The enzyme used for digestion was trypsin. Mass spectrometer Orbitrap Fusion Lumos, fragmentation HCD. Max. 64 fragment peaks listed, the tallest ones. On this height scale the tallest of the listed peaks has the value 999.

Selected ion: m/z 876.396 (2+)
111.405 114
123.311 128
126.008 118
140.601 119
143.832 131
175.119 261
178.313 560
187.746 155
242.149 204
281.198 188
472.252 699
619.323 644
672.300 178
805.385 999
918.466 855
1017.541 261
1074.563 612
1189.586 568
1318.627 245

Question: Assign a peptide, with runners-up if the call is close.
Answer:
1) TANM[Oxidation]EDGVLGEFPAER (confidence 99%)

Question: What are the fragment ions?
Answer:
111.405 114 ?
123.311 128 ?
126.008 118 ?
140.601 119 ?
143.832 131 ?
175.119 261 y1
178.313 560 ?
187.746 155 ?
242.149 204 ?
281.198 188 ?
472.252 699 y4
619.323 644 y5
672.300 178 ?
805.385 999 y7
918.466 855 y8
1017.541 261 y9
1074.563 612 y10
1189.586 568 y11
1318.627 245 y12

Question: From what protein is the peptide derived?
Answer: LOW protein: zinc finger CCCH domain protein (MYN8.5, Q9LV05), residues 502 to 517; the same sequence is also encoded elsewhere (other genes: 4).

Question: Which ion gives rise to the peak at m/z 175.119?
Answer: Peak at m/z 175.119, assigned y1: the last residue (R), charge 1+.